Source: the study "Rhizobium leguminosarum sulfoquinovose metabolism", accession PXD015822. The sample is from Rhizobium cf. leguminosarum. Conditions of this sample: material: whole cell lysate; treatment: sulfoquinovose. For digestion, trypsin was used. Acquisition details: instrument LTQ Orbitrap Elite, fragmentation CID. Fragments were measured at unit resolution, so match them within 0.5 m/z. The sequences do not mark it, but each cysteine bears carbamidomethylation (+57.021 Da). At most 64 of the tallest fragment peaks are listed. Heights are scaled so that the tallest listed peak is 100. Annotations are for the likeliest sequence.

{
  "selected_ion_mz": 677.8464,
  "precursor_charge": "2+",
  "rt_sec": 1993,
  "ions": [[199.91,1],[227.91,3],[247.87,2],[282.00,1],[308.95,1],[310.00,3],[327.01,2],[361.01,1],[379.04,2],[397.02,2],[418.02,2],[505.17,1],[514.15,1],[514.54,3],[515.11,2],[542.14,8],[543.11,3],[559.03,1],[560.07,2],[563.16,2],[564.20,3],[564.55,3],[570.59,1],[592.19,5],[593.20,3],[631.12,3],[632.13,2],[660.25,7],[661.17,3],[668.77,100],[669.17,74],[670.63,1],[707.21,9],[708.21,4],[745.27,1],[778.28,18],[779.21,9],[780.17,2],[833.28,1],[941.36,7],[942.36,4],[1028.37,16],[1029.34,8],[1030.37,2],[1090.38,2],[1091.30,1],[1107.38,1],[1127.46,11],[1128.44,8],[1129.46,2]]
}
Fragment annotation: 505.17 y5, 592.19 y6, 707.21 y7, 778.28 y8, 941.36 y9, 1028.37 y10, 1127.46 y11, 564.20 y11++, 227.91 b2, 327.01 b3, 1107.38 b11, 310.00 b3-NH3, 397.02 b4-NH3, 560.07 b5-NH3, 631.12 b6-NH3, 745.27 b7-H2O, 833.28 b8-NH3, 1090.38 b11-NH3, 668.77 parent-H2O++, 708.21 y7 isotope, 779.21 y8 isotope, 942.36 y9 isotope, 1029.34 y10 isotope, 1091.30 b11-NH3 isotope, 1128.44 y11 isotope
Proposed peptide: QVVSYADSSGITK, probability 99%
Modifications: none
Molecular formula: C58H95N15O22
Calculated monoisotopic mass: 1353.6776 Da
Precursor mass error: +0.5 ppm
Explained intensity: 64%
Order not fixed by the main ion series: Q1-V2, S9-I11, T12-K13